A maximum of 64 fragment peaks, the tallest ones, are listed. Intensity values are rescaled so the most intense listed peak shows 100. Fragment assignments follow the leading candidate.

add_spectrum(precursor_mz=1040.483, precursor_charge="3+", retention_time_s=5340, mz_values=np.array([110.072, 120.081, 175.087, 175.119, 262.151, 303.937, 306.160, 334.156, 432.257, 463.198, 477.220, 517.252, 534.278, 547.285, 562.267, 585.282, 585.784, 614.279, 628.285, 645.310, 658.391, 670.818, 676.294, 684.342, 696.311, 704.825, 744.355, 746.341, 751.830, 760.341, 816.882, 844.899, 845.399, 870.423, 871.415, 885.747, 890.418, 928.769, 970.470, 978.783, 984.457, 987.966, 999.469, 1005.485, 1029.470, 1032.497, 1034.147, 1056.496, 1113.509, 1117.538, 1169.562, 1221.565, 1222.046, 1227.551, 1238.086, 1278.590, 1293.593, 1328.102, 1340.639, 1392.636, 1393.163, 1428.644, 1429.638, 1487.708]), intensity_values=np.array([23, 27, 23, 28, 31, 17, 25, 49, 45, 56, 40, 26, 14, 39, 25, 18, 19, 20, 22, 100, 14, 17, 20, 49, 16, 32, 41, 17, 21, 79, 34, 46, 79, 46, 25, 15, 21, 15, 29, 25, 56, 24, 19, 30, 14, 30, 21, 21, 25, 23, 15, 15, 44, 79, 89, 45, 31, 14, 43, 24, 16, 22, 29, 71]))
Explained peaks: [(645.310, "b6"), (1238.086, "y20 2+"), (760.341, "b13 2+"), (1227.551, "y10"), (1487.708, "y12"), (984.457, "y24 3+"), (684.342, "y6"), (870.423, "y7"), (432.257, "y4"), (1278.590, "b21-NH3 2+"), (1340.639, "y11"), (744.355, "y12 2+"), (477.220, "internal-PNHQ"), (547.285, "y5"), (816.882, "b14 2+"), (262.151, "y2"), (1293.593, "y21-NH3 2+"), (970.470, "b9"), (175.119, "y1"), (120.081, "imm F"), (517.252, "b5"), (871.415, "b8"), (1113.509, "y9"), (110.072, "imm H"), (1117.538, "b10"), (628.285, "b6-NH3"), (751.830, "b13-NH3 2+"), (890.418, "b15 2+"), (614.279, "y10 2+"), (999.469, "y8"), (670.818, "y11 2+"), (696.311, "b12 2+")]
Sequence: PAPNHQPEVFC(cam)NQIFINNEWHDAVSR
Certainty: fairly confident, 90%
Modifications: carbamidomethylation on C11 | Elemental formula: C138H199N41O41S | Calculated monoisotopic mass: 3118.4468 Da | Neutral mass: 3118.427 Da | Order not shown by the fragments: P1-A2, P3-H5, P7-E8, C11-N12, A23-V24

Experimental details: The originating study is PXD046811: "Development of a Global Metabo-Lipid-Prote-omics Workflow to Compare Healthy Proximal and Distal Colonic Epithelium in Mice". The specimen is from Mus musculus. Recorded for this sample: genotype: wild type; health: healthy. Digested with trypsin. Instrument: Q Exactive HF-X; fragmentation: HCD.